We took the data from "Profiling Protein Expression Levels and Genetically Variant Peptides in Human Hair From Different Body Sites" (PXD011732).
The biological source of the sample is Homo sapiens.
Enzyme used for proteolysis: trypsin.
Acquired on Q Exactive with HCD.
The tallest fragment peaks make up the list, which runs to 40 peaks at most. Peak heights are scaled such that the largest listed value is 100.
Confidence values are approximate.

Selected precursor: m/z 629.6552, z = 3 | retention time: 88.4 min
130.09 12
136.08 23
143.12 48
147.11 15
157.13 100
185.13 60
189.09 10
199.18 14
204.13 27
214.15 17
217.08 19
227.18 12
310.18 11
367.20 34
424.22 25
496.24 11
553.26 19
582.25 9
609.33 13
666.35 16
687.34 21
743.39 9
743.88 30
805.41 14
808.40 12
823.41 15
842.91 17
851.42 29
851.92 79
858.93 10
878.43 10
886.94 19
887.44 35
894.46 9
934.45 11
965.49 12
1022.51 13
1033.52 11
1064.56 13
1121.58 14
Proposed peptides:
1. LASELDHVQEVLE(cam)GYK - 0.40
2. LASELDHVQE(cam)VLEGYK - 0.15
3. LASELDH(cam)VQEVLEGYK - 0.15
The peaks do not settle the modification site.
Matched peaks, assuming the first: 147.11 y1, 310.18 y2, 367.20 y3, 553.26 y4, 666.35 y5, 894.46 y7, 1022.51 y8, 1121.58 y9, 687.34 y11^2+, 743.88 y12^2+, 808.40 y13^2+, 851.92 y14^2+, 887.44 y15^2+, 185.13 b2, 130.09 y1-NH3, 842.91 y14-H2O^2+, 878.43 y15-H2O^2+, 424.22 b8-H2O^2+, 157.13 a2, 189.09 int SE-CO, 217.08 int SE, 136.08 imm Y